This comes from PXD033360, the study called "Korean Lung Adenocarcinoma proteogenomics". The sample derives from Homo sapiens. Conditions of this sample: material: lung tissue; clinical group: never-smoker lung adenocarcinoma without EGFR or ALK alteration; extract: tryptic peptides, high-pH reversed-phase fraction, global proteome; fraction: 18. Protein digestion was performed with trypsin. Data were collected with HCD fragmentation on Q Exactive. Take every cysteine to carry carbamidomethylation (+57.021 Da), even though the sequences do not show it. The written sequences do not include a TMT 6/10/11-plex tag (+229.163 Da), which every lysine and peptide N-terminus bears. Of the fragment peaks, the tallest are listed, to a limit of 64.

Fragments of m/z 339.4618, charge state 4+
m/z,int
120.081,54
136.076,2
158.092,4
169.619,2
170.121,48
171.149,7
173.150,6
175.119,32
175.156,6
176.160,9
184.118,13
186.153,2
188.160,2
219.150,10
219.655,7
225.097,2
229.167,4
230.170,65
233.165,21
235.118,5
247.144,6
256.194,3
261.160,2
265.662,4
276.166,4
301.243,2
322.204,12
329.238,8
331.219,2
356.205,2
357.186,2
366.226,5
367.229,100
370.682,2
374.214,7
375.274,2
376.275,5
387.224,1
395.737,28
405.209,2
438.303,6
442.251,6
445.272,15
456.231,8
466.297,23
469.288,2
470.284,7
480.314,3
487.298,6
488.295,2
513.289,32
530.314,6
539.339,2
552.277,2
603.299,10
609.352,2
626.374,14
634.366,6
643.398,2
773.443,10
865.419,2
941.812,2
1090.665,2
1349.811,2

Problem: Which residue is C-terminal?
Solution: The residue is arginine (R).

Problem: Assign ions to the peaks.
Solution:
175.119 → y1
331.219 → y2
530.314 → y4
265.662 → y4^2+
643.398 → y5
322.204 → y5^2+
395.737 → y6^2+
445.272 → y7^2+
367.229 → b1
184.118 → b1^2+
466.297 → b2
158.092 → y1-NH3
442.251 → y3-NH3
513.289 → y4-NH3
626.374 → y5-NH3
773.443 → y6-NH3
387.224 → y6-NH3^2+
438.303 → a2
219.150 → internal VF-CO
233.165 → internal FI-CO
247.144 → internal VF
261.160 → internal FI
356.205 → internal AQR
469.288 → internal IAQR
120.081 → Imm-F
230.170 → intact tag

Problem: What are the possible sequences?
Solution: HVVFIAQRR [confident]

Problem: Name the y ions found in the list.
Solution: y1, y2, y4, y5, y6 and y7.

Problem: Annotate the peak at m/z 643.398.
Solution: The m/z 643.398 peak is y5, meaning the last 5 residues (IAQRR), charge 1+.